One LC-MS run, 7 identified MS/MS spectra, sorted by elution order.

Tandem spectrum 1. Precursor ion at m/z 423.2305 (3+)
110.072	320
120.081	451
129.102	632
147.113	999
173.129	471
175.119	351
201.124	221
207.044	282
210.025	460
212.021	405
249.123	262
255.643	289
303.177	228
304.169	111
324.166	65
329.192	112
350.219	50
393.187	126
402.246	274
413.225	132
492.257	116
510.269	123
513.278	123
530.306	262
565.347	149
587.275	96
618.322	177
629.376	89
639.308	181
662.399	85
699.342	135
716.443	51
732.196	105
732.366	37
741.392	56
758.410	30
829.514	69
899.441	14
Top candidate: HSVSVEVQVQR, firm, 99%
Intensity explained: 29%
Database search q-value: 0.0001
From protein: Partitioning defective 3 homolog (Pard3, Q99NH2)
Identified fragments: [(110.072, "imm(H)"), (175.119, "y1"), (303.177, "y2"), (324.166, "b3"), (393.187, "b4-H2O"), (402.246, "y3"), (492.257, "b5-H2O"), (510.269, "b5"), (513.278, "y4-NH3"), (530.306, "y4"), (629.376, "y5"), (639.308, "b6"), (741.392, "y6-NH3"), (758.410, "y6")]

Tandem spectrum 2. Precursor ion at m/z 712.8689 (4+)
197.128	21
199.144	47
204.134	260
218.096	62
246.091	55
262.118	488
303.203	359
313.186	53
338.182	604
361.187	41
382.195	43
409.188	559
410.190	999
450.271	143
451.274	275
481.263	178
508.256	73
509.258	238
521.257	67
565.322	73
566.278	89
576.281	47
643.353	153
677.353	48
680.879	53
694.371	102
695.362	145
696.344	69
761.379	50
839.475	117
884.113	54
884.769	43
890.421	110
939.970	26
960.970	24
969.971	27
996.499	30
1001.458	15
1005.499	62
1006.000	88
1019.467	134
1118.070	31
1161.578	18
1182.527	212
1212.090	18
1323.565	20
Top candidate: VVNITSPTHDGSSRSPTTTAPVSAAAAPR, good, 90%
Intensity explained: 13%
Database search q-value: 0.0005
From protein: ETS-related transcription factor Elf-2 (Elf2, Q9JHC9)
Identified fragments: [(199.144, "b2"), (313.186, "b3"), (643.353, "y7"), (694.371, "b7-NH3"), (839.475, "y9"), (884.113, "y27 3+"), (960.970, "b19-H2O 2+"), (969.971, "b19 2+"), (996.499, "b20-H2O 2+"), (1005.499, "b20 2+"), (1006.000, "b20 2+ isotope"), (1118.070, "y23 2+"), (1161.578, "y24 2+"), (1212.090, "y25 2+")]

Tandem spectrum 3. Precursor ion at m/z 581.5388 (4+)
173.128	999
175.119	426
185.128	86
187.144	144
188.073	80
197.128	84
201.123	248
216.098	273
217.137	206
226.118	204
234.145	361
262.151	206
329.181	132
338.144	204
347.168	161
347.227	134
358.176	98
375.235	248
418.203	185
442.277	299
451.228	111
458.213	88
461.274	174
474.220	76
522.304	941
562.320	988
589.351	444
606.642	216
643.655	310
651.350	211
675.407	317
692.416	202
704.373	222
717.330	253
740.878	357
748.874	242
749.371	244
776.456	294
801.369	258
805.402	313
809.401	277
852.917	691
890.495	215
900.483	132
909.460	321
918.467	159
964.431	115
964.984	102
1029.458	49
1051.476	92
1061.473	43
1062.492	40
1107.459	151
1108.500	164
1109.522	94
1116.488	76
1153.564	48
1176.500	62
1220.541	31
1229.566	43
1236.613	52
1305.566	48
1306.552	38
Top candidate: DWRKEMTNDEKNTITNLSK, firm, 99%
Intensity explained: 23%
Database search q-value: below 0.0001
From protein: DNA topoisomerase 1 (Top1, Q04750)
Identified fragments: [(234.145, "y2"), (329.181, "internal-NTI"), (347.227, "y3"), (358.176, "b5 2+"), (458.213, "b3"), (461.274, "y4"), (474.220, "b7 2+"), (562.320, "y5"), (675.407, "y6"), (717.330, "b11 2+"), (776.456, "y7"), (890.495, "y8"), (1061.473, "b8"), (1176.500, "b9"), (1305.566, "b10")]

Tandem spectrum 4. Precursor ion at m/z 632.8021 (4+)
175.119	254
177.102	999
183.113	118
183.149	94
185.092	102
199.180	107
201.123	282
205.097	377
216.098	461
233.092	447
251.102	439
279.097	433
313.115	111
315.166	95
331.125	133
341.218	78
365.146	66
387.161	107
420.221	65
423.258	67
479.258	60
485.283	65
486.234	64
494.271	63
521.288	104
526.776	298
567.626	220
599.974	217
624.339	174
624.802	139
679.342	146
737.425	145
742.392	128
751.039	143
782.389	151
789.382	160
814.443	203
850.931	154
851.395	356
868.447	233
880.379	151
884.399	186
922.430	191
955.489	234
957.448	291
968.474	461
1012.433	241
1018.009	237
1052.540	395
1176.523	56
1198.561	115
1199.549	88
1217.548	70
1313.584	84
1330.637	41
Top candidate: YDSQVAEENRFHPSMLSNYLK, good, 90%
Intensity explained: 32%
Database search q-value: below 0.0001
From protein: mRNA-capping enzyme (Rngtt, O55236)
Identified fragments: [(251.102, "a2"), (279.097, "b2"), (313.115, "internal-DSQ-H2O"), (315.166, "internal-SQV"), (331.125, "internal-DSQ"), (365.146, "internal-SNY"), (423.258, "y3"), (526.776, "y9 2+"), (624.339, "y5"), (737.425, "y6"), (868.447, "y7"), (955.489, "y8"), (968.474, "y16 2+"), (1018.009, "y17 2+"), (1052.540, "y9")]

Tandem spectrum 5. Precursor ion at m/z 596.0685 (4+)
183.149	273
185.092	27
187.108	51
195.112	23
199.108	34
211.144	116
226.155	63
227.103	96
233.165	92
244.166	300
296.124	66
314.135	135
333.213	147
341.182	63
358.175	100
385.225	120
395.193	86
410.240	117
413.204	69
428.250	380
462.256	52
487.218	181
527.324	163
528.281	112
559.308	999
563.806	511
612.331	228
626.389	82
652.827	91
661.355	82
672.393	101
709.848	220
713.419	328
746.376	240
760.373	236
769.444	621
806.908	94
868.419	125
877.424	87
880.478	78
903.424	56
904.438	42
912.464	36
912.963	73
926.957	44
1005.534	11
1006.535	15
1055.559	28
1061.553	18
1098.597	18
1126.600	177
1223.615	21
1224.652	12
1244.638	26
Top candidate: FLEHKGPVFAPPYEPLPESVK, good, 90%
Intensity explained: 60%
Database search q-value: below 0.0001
From protein: DNA topoisomerase 1 (Top1, Q04750)
Identified fragments: [(183.149, "internal-PL-CO"), (187.108, "internal-SV"), (195.112, "internal-PP"), (199.108, "internal-EP-CO"), (211.144, "internal-PL"), (227.103, "internal-EP"), (233.165, "a2"), (296.124, "internal-PES-H2O"), (314.135, "internal-PES"), (333.213, "y3"), (358.175, "internal-PPY"), (385.225, "y7 2+"), (413.204, "internal-PESV"), (462.256, "y4"), (487.218, "internal-PPYE"), (528.281, "b9 2+"), (559.308, "y5"), (563.806, "b10 2+"), (612.331, "b11 2+"), (672.393, "y6"), (769.444, "y7"), (806.908, "b14 2+"), (880.478, "y8-H2O"), (1055.559, "b9"), (1061.553, "y9"), (1126.600, "b10")]

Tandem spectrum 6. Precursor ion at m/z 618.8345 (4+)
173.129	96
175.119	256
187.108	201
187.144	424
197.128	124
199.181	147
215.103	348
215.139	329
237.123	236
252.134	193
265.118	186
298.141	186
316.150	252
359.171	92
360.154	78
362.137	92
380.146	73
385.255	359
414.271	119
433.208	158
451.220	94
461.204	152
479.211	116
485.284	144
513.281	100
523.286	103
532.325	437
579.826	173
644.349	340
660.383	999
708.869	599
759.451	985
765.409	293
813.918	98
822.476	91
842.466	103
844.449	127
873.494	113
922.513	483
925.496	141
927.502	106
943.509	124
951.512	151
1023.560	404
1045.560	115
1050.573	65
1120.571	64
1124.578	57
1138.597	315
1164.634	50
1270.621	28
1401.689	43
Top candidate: TLKAIEEGTLEEIEEEVRQKK, good, 90%
Intensity explained: 32%
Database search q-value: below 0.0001
From protein: SWI/SNF related, matrix associated, actin dependent regulator of chromatin, subfamily a, member 4 (Smarca4, G3UX35)
Identified fragments: [(187.144, "a2"), (197.128, "b2-H2O"), (215.139, "b2"), (385.255, "y3-H2O"), (414.271, "b4"), (513.281, "internal-EVRQ"), (523.286, "y8 2+"), (579.826, "y9 2+"), (644.349, "y10 2+"), (708.869, "y11 2+"), (765.409, "y12 2+"), (842.466, "b8"), (844.449, "y14 2+"), (925.496, "b9-H2O"), (943.509, "b9"), (1045.560, "y8")]

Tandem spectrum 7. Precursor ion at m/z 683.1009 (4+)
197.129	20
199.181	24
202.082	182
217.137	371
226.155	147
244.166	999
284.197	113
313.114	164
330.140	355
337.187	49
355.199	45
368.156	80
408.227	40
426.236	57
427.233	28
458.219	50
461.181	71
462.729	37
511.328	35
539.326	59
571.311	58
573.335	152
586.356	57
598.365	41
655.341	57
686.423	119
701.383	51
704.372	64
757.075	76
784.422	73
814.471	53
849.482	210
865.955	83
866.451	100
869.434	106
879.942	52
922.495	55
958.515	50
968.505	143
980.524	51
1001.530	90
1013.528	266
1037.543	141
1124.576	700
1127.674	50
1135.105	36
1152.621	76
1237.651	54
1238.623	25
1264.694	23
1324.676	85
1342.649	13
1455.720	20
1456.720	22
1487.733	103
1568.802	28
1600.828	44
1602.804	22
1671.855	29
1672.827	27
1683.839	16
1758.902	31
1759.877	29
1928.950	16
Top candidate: SNQMPGLSALYSSEHSLLLDKVDPK, firm, 99%
Intensity explained: 42%
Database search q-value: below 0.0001
From protein: DNA polymerase epsilon catalytic subunit A (Pole, Q9WVF7)
Identified fragments: [(202.082, "b2"), (226.155, "y2-H2O"), (244.166, "y2"), (313.114, "b3-NH3"), (330.140, "b3"), (355.199, "internal-PGLS"), (426.236, "internal-PGLSA"), (461.181, "b4"), (586.356, "y5"), (701.383, "y6"), (757.075, "y21 3+"), (784.422, "y14 2+"), (814.471, "y7"), (865.955, "y15 2+"), (866.451, "y15 2+ isotope"), (922.495, "y16 2+"), (1001.530, "y18 2+"), (1127.674, "y10"), (1135.105, "y21 2+")]

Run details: The sample was prepared from Mus musculus. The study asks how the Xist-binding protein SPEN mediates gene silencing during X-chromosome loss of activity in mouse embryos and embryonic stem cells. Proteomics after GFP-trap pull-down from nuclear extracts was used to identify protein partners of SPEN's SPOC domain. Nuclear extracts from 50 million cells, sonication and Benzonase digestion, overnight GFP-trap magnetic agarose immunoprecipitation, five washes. Conditions of this sample: material: nuclear extract; extract: GFP-trap immunoprecipitate. Proteolysis: trypsin. The peptide ions were fragmented by HCD; the mass spectrometer was Q Exactive HF-X.